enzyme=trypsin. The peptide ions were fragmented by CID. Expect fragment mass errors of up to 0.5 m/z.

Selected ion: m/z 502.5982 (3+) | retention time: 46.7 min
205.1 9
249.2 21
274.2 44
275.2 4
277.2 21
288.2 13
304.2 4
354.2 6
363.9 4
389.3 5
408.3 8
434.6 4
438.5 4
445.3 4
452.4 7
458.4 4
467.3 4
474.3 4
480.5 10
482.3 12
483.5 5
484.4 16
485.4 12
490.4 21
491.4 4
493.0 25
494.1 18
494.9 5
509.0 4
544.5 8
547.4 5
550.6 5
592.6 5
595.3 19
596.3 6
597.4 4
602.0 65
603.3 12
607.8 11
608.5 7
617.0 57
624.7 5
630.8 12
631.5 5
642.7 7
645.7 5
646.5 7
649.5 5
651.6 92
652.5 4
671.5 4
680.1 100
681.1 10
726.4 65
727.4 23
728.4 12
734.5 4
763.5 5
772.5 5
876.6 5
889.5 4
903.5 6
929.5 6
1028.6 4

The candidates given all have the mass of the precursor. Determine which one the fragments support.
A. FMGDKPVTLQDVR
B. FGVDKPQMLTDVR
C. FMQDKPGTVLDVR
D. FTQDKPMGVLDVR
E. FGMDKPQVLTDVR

Option: B; peptide: FGVDKPQMLTDVR. Per candidate, the matched b and y ions number 8 for A, 18 for B, 6 for C, 5 for D and 11 for E.

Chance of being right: 99%
Ion assignments:
  205.1 b(2)
  274.2 y(2)
  304.2 b(3)
  389.3 y(3)
  452.4 b(8)++
  480.5 y(8)++
  490.4 y(4)
  491.4 y(4) isotope
  509.0 b(9)++
  544.5 y(9)++
  547.4 b(5)
  602.0 y(10)++
  603.3 y(5)
  607.8 b(11)-H2O++
  617.0 b(11)++
  651.6 y(11)++
  680.1 y(12)++
  734.5 y(6)
  772.5 b(7)
  903.5 b(8)